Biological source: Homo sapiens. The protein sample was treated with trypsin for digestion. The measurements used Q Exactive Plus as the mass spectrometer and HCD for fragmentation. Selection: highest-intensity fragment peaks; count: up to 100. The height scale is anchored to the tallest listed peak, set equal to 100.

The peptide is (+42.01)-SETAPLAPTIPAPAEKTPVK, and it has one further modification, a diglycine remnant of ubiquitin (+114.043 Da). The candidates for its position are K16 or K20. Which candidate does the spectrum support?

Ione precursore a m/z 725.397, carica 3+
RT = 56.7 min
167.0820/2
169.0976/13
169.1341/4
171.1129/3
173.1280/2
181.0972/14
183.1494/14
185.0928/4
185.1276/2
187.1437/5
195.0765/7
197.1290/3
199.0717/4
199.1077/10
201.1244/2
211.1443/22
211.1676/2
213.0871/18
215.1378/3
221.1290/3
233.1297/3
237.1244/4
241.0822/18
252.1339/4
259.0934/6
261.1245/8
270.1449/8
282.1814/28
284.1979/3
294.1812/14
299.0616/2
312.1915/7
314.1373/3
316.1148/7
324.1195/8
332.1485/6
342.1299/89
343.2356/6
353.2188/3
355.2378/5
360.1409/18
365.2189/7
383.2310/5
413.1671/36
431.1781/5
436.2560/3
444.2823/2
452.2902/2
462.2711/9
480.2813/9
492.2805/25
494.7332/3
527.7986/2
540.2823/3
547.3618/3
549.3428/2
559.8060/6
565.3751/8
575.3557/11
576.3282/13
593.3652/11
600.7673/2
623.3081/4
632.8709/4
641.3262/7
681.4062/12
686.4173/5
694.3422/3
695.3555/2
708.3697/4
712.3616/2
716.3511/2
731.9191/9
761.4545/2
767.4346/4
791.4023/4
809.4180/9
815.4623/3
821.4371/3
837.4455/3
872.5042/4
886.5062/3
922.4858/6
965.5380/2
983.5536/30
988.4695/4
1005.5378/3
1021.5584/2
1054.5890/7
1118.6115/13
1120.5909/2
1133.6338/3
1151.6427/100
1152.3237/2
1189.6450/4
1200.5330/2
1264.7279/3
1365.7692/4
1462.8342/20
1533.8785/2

Take y3 at 343.2356 and y4 at 444.2823: this evidence fits K16 and not K20. The modification is placed on K16, which gives (+42.01)-SETAPLAPTIPAPAEK(+114.04)TPVK.

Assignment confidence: 99%
Annotated peaks: 343.2356 is y3; 444.2823 is y4; 686.4173 is y5; 815.4623 is y6; 886.5062 is y7; 983.5536 is y8; 492.2805 is y8(2+); 1054.5890 is y9; 527.7986 is y9(2+); 1151.6427 is y10; 576.3282 is y10(2+); 1264.7279 is y11; 632.8709 is y11(2+); 1365.7692 is y12; 1462.8342 is y13; 731.9191 is y13(2+); 1533.8785 is y14; 767.4346 is y14(2+); 872.5042 is y16(2+); 259.0934 is b2; 360.1409 is b3; 431.1781 is b4; 712.3616 is b7; 1120.5909 is b11; 965.5380 is y8-18; 1133.6338 is y10-18; 241.0822 is b2-18; 342.1299 is b3-18; 413.1671 is b4-18; 623.3081 is b6-18; 694.3422 is b7-18; 791.4023 is b8-18; 1005.5378 is b10-18; 332.1485 is a3; 169.0976 is int. AP; 169.1341 is int. PV-28; 171.1129 is int. PT-28; 181.0972 is int. PT-18; 183.1494 is int. PL-28; 185.1276 is int. LA; 187.1437 is int. TI-28; 197.1290 is int. PV; 199.1077 is int. PT; 211.1443 is int. PL; 215.1378 is int. TI; 252.1339 is int. TAP-18; 270.1449 is int. TAP; 282.1814 is int. APL; 294.1812 is int. PTI-18; 312.1915 is int. PTI; 353.2188 is int. APLA; 383.2310 is int. TAPL; 480.2813 is int. PLAPT; 540.2823 is int. PAEK(+114.04); 593.3652 is int. PLAPTI; 641.3262 is int. PAEK(+114.04)T; 708.3697 is int. PAPAEK(+114.04)